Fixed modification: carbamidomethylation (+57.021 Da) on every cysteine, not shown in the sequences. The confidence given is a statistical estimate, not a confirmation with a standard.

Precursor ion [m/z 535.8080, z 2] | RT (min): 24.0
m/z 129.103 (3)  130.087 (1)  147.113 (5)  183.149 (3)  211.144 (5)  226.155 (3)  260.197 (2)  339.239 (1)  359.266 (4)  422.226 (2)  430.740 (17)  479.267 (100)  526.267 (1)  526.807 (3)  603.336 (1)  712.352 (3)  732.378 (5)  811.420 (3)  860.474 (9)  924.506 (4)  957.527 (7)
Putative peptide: IPKEEDVLK, 0.99
Modified residues: none
Calculated mass: 1069.6019 Da
Share of listed intensity explained: 99%
Backbone bonds with an ion: 7 of 8
Measured neutral mass: 1069.601 Da
Marked peaks:
  147.113 y(1)
  260.197 y(2)
  359.266 y(3)
  603.336 y(5)
  732.378 y(6)
  860.474 y(7)
  430.740 y(7)^2+
  957.527 y(8)
  479.267 y(8)^2+
  211.144 b(2)
  339.239 b(3)
  712.352 b(6)
  811.420 b(7)
  924.506 b(8)
  129.103 y(1)-H2O
  130.087 y(1)-NH3
  422.226 y(7)-NH3^2+
  183.149 a(2)
  526.807 parent-H2O^2+
  226.155 internal PK

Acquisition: The spectra were recorded with HCD fragmentation. The peptides are synthetic standards.